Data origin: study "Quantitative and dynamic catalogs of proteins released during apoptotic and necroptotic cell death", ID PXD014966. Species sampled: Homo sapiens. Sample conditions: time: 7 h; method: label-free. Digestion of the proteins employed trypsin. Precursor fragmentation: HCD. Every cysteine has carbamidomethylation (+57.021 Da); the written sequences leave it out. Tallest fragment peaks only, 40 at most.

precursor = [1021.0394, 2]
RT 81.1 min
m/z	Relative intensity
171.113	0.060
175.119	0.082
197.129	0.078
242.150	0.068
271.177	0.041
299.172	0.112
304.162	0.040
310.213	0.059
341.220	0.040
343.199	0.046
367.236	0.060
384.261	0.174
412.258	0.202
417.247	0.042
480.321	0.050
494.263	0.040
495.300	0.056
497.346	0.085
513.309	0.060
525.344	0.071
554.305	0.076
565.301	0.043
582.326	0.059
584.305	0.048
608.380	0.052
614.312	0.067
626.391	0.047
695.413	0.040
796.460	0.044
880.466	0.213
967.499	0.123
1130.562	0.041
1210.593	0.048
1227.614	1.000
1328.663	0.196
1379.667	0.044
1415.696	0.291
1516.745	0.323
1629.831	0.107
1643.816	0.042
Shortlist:
1) GLLGALTSTPYSPTQHLER (confidence 99%)
PTMs: none | Intensity explained: 82% | Cleavages seen: 14 of 18 | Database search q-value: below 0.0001 | Protein match: CYFIP-related Rac1 interactor B (CYRIB, Q9NUQ9) | Location: 106-124 | Organism: Homo sapiens | Observed mass: 2040.064 Da | Residues whose order the peaks leave open: G1-L2, L3-G4, P13-Q15
Ion assignments: y10+ 1227.614; y13+ 1516.745; y12+ 1415.696; y7+ 880.466; b5+ 412.258; y11+ 1328.663; a5+ 384.261; y8+ 967.499; y14+ 1629.831; a6+ 497.346; y1+ 175.119; y4+ 554.305; b6+ 525.344; int LGA 242.150; y10++ 614.312; b2+ 171.113; b7-H2O+ 608.380; y10-NH3+ 1210.593; b7+ 626.391; int GALT 343.199; b9-H2O+ 796.460; y3+ 417.247; y9+ 1130.562; y2+ 304.162; b8-H2O+ 695.413; b4+ 341.220